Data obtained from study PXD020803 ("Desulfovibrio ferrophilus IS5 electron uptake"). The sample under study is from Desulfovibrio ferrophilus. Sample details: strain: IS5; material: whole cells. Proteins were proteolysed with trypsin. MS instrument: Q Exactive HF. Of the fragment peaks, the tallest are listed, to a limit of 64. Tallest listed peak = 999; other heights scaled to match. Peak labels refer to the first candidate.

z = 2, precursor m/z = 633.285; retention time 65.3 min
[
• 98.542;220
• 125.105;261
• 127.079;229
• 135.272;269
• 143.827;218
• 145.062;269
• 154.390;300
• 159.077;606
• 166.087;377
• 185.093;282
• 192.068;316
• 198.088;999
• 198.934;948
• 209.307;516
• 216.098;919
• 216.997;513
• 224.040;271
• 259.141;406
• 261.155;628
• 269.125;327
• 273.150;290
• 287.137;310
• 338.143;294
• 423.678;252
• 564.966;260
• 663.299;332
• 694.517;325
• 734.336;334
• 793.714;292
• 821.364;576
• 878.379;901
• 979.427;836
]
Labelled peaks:
ion	m/z
y3	261.155
y7	663.299
y8	734.336
y9	821.364
y10	878.379
y11	979.427
b2	159.077
b3	216.098
b4	287.137
b3-H2O	198.088
b4-H2O	269.125
a4	259.141
int(SG)	145.062
Assignment: ASGATGSASAEDGGK
Match probability: 99%
Alternative assignments: -
PTMs: none
Share of listed intensity explained: 54%
Bond coverage: 8 of 14
Protein's organism: Desulfovibrio ferrophilus
Peptide ends: one end was not made by the enzyme
Residues the ladder does not order: A1-S2, S9-D12, G13-K15